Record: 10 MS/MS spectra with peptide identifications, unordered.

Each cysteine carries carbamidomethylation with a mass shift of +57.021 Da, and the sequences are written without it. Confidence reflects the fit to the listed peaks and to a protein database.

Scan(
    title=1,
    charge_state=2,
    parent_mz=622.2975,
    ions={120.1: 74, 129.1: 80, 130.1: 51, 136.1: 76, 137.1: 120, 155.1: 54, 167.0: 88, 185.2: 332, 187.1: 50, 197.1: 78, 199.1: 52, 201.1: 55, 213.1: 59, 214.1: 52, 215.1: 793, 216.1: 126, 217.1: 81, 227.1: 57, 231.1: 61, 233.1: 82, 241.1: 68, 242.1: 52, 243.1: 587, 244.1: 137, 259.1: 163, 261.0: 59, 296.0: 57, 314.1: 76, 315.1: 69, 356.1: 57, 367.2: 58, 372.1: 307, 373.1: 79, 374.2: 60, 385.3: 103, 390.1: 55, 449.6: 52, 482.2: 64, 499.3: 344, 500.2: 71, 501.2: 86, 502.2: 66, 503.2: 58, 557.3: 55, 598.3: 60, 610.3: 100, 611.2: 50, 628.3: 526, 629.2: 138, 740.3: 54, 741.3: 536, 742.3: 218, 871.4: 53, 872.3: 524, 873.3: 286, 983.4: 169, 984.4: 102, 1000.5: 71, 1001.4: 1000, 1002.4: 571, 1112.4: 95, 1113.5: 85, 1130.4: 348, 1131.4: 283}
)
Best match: IEEMLENAER(+10.01) (confidence 99%)
Peaks accounted for: y1-H2O (167.0); y1 (185.2); a2 (215.1); b2 (243.1); y2 (314.1); y3-H2O (367.2); b3 (372.1); b3 isotope (373.1); y3 (385.3); y4-NH3 (482.2); y4 (499.3); y4 isotope (500.2); y8++ (501.2); b4 (503.2); b5-H2O (598.3); y5-H2O (610.3); y5 (628.3); y5 isotope (629.2); y6 (741.3); y6 isotope (742.3); y7 (872.3); y7 isotope (873.3); y8-H2O (983.4); y8 (1001.4); y8 isotope (1002.4); y9-H2O (1112.4); y9 (1130.4); y9 isotope (1131.4)

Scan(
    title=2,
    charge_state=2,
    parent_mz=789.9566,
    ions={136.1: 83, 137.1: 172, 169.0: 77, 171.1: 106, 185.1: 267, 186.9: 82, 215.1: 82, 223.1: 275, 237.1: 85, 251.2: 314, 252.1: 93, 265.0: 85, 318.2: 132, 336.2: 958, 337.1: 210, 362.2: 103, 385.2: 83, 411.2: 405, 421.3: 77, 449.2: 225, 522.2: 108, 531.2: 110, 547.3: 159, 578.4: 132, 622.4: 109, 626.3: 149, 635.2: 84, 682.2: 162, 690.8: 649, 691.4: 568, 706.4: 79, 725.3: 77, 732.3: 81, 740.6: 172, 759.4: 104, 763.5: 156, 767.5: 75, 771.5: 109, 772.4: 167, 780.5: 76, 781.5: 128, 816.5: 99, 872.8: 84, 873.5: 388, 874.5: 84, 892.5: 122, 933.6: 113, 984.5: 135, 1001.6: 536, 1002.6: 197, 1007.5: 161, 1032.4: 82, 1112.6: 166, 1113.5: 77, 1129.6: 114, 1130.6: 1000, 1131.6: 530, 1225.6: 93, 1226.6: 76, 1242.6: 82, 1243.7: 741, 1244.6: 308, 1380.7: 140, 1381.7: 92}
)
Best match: VVHIEQGGLVK(+8.01)PER(+10.01) (confidence 99%)
Peaks accounted for: a2 (171.1); y1 (185.1); b3-H2O (318.2); b3 (336.2); y3 (411.2); a4 (421.3); b4 (449.2); y4 (547.3); b5 (578.4); y11++ (622.4); y12++ (690.8); b6 (706.4); y13++ (740.6); y6 (759.4); b7 (763.5); y7 (816.5); y8 (873.5); y8 isotope (874.5); b9 (933.6); y9-NH3 (984.5); y9 (1001.6); y9 isotope (1002.6); b10 (1032.4); y10-H2O (1112.6); y10 (1130.6); y10 isotope (1131.6); y11 (1243.7); y11 isotope (1244.6); y12 (1380.7); y12 isotope (1381.7)

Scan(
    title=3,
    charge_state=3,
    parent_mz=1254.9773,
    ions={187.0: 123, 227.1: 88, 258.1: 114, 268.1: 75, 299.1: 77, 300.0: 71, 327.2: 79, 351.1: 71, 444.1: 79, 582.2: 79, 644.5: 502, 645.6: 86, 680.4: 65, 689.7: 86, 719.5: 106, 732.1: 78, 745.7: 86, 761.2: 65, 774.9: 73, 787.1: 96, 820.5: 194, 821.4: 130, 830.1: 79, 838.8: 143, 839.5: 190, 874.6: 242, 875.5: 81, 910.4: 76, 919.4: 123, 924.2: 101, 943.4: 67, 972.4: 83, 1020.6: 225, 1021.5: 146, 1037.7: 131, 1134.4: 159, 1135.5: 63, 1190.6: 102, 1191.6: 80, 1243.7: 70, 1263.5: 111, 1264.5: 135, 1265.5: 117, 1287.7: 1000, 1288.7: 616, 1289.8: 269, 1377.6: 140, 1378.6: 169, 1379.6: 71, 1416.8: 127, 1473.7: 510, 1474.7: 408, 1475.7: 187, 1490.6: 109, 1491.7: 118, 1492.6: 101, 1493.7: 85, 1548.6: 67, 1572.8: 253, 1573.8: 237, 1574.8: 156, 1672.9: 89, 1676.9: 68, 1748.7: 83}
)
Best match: ILTVEDHYYEGGIGEAVSSAVVGEPGITVTHLAVNR(+10.01) (confidence 99%)
Peaks accounted for: b2 (227.1); y2 (299.1); y5 (582.2); y12++ (644.5); y6 (719.5); b13++ (745.7); y15++ (787.1); y7 (820.5); y7 isotope (821.4); b15++ (838.8); b16++ (874.6); y8 (919.4); b17++ (924.2); a8 (943.4); y9 (1020.6); y9 isotope (1021.5); b20-H2O++ (1037.7); b9 (1134.4); b9 isotope (1135.5); y11 (1190.6); y11 isotope (1191.6); b10 (1263.5); y12 (1287.7); y12 isotope (1288.7); b12 (1377.6); y13 (1416.8); y14 (1473.7); y14 isotope (1474.7); b13 (1490.6); b13 isotope (1491.7); y15 (1572.8); y15 isotope (1573.8); b15 (1676.9)

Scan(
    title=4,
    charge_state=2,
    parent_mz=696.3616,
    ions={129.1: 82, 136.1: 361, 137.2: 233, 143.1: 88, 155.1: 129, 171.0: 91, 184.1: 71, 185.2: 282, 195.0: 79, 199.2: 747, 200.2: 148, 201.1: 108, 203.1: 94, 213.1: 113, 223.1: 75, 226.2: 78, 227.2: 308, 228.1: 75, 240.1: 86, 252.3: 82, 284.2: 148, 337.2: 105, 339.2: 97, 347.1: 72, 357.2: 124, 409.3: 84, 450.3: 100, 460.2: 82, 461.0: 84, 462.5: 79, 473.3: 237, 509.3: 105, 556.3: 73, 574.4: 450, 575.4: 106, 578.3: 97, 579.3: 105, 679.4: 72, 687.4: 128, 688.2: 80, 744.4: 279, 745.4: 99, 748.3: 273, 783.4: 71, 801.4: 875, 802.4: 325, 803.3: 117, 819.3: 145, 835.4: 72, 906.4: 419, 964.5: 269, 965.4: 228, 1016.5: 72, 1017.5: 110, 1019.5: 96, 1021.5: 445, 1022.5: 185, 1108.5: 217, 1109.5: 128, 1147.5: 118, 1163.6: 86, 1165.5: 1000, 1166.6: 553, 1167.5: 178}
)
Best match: LLGSGYGGLTGGSSR(+10.01) (confidence 99%)
Peaks accounted for: Imm-Y (136.1); y1 (185.2); a2 (199.2); b2 (227.2); b3 (284.2); y5 (473.3); y6-H2O (556.3); y6 (574.4); y6 isotope (575.4); y8 (744.4); y8 isotope (745.4); y9-H2O (783.4); y9 (801.4); y9 isotope (802.4); y10 (964.5); b12-NH3 (1016.5); y11 (1021.5); y11 isotope (1022.5); y12 (1108.5); y12 isotope (1109.5); y13 (1165.5); y13 isotope (1166.6)

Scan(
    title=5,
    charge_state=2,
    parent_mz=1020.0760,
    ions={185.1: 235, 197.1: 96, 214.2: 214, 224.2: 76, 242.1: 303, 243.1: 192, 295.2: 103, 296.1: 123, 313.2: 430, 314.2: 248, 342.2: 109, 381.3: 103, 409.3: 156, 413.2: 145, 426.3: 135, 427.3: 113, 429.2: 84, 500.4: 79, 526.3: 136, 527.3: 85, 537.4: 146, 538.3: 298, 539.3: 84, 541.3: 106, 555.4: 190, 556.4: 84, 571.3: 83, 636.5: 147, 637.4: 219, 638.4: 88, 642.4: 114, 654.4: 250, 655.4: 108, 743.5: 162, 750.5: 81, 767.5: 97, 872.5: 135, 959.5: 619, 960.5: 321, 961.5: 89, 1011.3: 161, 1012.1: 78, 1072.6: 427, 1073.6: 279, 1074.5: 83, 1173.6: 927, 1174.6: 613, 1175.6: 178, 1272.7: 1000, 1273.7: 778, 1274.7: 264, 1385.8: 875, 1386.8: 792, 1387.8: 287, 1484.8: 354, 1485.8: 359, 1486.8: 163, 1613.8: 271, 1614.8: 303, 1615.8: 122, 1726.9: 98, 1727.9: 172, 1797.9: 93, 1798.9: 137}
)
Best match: QLALEVIVTLSETAAAMLR(+10.01) (confidence 99%)
Peaks accounted for: y1 (185.1); a2 (214.2); b2-H2O (224.2); b2 (242.1); b3-H2O (295.2); b3-NH3 (296.1); b3 (313.2); b4-NH3 (409.3); b4 (426.3); y3 (429.2); y4 (500.4); b5-H2O (537.4); b5-NH3 (538.3); b5-NH3 isotope (539.3); b5 (555.4); b5 isotope (556.4); y5 (571.3); b6-NH3 (637.4); b6-NH3 isotope (638.4); y6 (642.4); b6 (654.4); b6 isotope (655.4); y7 (743.5); b7-NH3 (750.5); b7 (767.5); y8 (872.5); y9 (959.5); y9 isotope (960.5); parent-H2O++ (1011.3); y10 (1072.6); y10 isotope (1073.6); y11 (1173.6); y11 isotope (1174.6); y12 (1272.7); y12 isotope (1273.7); y13 (1385.8); y13 isotope (1386.8); y14 (1484.8); y14 isotope (1485.8); y15 (1613.8); y15 isotope (1614.8); y16 (1726.9); y17 (1797.9)

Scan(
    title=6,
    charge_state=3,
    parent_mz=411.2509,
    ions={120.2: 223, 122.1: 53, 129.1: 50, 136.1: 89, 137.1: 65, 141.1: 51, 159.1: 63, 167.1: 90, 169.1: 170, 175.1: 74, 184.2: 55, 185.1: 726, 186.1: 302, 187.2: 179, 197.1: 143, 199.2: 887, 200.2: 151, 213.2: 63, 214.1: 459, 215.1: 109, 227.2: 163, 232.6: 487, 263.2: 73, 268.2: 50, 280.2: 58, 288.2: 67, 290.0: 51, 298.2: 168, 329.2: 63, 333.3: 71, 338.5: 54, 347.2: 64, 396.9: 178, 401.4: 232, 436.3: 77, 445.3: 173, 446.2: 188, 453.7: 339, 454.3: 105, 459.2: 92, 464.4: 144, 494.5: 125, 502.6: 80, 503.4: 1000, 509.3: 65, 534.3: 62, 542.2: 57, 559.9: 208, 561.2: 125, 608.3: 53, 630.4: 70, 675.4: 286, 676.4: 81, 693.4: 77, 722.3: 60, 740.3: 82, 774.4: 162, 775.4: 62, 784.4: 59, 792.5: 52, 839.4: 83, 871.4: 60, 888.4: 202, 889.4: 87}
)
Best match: LIVNVNDLR(+10.01)R(+10.01) (confidence 99%)
Peaks accounted for: y1-H2O (167.1); y1 (185.1); a2 (199.2); b2 (227.2); y3++ (232.6); a3 (298.2); y2-H2O (333.3); y5++ (347.2); y6++ (396.9); y3-H2O (446.2); y7++ (453.7); y3 (464.4); y8-H2O++ (494.5); y8++ (503.4); y9++ (559.9); y5 (693.4); y6 (792.5)

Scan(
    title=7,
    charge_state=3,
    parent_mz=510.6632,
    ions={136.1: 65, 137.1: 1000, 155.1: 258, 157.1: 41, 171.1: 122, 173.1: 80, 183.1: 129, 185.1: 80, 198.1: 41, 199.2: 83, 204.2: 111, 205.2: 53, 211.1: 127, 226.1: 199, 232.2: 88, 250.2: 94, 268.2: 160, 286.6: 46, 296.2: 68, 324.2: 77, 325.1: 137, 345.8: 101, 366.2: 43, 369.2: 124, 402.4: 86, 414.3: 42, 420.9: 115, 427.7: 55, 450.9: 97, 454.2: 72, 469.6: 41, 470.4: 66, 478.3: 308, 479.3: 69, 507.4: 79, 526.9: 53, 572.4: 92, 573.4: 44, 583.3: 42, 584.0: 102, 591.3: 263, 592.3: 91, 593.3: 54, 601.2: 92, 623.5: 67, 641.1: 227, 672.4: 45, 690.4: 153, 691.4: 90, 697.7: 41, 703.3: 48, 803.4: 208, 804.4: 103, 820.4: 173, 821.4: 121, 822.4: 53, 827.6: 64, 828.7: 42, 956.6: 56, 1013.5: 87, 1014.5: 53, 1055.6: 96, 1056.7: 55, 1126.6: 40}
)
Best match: K(+8.01)LPQVEHVLPLLK(+8.01) (confidence 99%)
Peaks accounted for: y1-H2O (137.1); y1 (155.1); b2-H2O (232.2); b2 (250.2); y2 (268.2); y5++ (296.2); y6++ (345.8); y7++ (414.3); b7++ (420.9); y4 (478.3); y4 isotope (479.3); b9++ (526.9); y5 (591.3); y11++ (641.1); y6 (690.4); y6 isotope (691.4); y12++ (697.7); b6 (703.3); y7 (827.6); y7 isotope (828.7); y8 (956.6); y9 (1055.6); y9 isotope (1056.7)

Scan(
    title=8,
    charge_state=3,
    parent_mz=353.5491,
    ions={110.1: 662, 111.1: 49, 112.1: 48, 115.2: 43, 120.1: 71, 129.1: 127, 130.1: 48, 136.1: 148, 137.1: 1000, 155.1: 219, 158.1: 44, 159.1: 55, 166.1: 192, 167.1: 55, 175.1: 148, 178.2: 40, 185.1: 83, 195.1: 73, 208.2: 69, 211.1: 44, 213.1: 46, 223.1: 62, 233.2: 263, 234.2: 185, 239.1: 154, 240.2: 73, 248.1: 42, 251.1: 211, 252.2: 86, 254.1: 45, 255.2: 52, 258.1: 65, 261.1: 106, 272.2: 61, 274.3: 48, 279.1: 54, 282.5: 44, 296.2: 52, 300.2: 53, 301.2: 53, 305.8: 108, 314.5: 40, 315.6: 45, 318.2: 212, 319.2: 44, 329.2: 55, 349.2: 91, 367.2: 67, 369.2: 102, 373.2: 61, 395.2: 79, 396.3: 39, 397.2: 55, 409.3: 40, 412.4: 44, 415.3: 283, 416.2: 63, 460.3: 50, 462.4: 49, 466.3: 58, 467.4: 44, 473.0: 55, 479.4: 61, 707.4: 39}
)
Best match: IHTGVK(+8.01)PYK(+8.01) (confidence 90%); alternatively LHTGVK(+8.01)PYK(+8.01) (confidence 10%)
Peaks accounted for, taking the likeliest candidate: Imm-H (110.1); Imm-Y (136.1); y1-H2O (137.1); y1 (155.1); a2 (223.1); b2-H2O (233.2); b2 (251.1); y2 (318.2); b4 (409.3); y3 (415.3); y3 isotope (416.2); y6 (707.4)

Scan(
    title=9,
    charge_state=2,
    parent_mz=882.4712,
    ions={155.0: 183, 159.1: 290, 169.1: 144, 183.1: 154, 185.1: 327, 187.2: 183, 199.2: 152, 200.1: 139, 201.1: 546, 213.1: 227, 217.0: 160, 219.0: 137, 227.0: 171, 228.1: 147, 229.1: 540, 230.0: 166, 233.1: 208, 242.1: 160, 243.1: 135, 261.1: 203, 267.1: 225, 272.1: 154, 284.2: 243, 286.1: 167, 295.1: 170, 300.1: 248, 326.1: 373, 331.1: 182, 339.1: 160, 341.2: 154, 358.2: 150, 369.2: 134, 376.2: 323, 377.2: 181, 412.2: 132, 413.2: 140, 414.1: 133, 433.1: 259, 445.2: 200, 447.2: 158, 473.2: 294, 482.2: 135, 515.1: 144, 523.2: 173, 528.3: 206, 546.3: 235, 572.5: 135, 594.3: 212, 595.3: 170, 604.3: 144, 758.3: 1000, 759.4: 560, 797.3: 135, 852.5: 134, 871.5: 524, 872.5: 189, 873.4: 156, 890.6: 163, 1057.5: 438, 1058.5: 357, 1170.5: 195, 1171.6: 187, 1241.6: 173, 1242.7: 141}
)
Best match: DLFFALWIPDLFMK(+8.01) (confidence 99%)
Peaks accounted for: y1 (155.0); Imm-W (159.1); a2 (201.1); b2 (229.1); y2 (286.1); b3-H2O (358.2); b3 (376.2); y3 (433.1); b4 (523.2); y4-H2O (528.3); y4 (546.3); b5 (594.3); y6 (758.3); y6 isotope (759.4); y7 (871.5); y7 isotope (872.5); y8 (1057.5); y8 isotope (1058.5); y9 (1170.5); y10 (1241.6); y10 isotope (1242.7)

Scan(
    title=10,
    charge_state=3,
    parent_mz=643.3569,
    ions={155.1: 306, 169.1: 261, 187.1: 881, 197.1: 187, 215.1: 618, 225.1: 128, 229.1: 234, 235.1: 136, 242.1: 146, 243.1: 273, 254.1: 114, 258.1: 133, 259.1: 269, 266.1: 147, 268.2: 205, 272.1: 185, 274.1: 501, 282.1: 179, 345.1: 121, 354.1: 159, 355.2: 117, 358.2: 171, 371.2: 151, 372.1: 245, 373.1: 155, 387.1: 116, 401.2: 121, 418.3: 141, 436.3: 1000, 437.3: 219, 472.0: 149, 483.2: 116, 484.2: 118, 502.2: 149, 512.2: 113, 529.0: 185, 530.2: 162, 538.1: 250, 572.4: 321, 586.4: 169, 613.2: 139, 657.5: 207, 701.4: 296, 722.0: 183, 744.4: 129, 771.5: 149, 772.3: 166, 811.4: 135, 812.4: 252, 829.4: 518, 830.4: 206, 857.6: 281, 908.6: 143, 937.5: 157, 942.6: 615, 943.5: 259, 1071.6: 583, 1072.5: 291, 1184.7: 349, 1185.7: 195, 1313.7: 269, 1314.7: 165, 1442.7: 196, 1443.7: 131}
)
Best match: LTGDVEELEIQEK(+8.01)PALK(+8.01) (confidence 99%)
Peaks accounted for: y1 (155.1); a2 (187.1); b2-H2O (197.1); b2 (215.1); b3-H2O (254.1); y2 (268.2); b3 (272.1); y9+++ (358.2); b4 (387.1); y4-H2O (418.3); y4 (436.3); y4 isotope (437.3); y8++ (472.0); y5 (572.4); y11++ (657.5); y6 (701.4); y12++ (722.0); b7 (744.4); y13++ (771.5); y7-H2O (811.4); y7-NH3 (812.4); y7 (829.4); y7 isotope (830.4); y15++ (857.6); y8 (942.6); y8 isotope (943.5); y9 (1071.6); y9 isotope (1072.5); y10 (1184.7); y10 isotope (1185.7); y11 (1313.7); y11 isotope (1314.7); y12 (1442.7); y12 isotope (1443.7)

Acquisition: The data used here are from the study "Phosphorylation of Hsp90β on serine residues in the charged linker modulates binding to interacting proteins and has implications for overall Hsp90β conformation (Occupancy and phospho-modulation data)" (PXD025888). The biological material was derived from Homo sapiens. The instrument was Orbitrap Fusion. The fragment scans are low resolution (about ±0.5 m/z).